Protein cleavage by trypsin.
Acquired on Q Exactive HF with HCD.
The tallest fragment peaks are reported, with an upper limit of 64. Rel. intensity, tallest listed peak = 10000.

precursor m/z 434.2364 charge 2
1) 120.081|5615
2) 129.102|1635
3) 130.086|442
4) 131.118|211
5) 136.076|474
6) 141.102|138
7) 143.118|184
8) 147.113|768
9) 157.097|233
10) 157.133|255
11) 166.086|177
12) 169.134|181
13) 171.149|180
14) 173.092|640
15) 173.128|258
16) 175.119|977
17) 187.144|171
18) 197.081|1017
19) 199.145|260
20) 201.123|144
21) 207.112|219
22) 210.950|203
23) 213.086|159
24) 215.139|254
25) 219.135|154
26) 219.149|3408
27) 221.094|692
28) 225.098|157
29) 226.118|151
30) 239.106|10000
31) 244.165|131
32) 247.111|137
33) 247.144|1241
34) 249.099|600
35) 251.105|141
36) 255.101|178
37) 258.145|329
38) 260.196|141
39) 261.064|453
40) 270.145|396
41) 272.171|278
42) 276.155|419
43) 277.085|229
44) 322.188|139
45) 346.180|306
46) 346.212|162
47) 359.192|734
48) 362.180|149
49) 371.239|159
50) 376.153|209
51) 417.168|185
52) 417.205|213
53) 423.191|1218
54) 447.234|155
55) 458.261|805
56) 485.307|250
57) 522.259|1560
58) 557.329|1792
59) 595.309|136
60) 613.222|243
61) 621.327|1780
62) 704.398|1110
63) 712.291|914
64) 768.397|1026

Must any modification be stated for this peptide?
Yes, record oxidation on M5.

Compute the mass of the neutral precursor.
866.458 Da = 2 × (m/z − 1.00728).

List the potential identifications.
VFVVM[+15.9949]EK
Assignment confidence: 99%

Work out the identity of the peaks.
147.113 is y1, 276.155 is y2, 423.191 is y3, 522.259 is y4, 621.327 is y5, 768.397 is y6, 247.144 is b2, 346.212 is b3, 129.102 is y1-H2O, 130.086 is y1-NH3, 258.145 is y2-H2O, 359.192 is y3-CH4SO, 458.261 is y4-CH4SO, 557.329 is y5-CH4SO, 704.398 is y6-CH4SO, 219.149 is a2, 346.180 is int(VVM[+15.9949]), 376.153 is int(VM[+15.9949]E), 120.081 is imm. F

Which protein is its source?
Serine/threonine-protein kinase D1 (PRKD1, Q15139), residues 655 to 661 (other genes whose proteins hold it: 2).

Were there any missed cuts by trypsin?
No site was missed.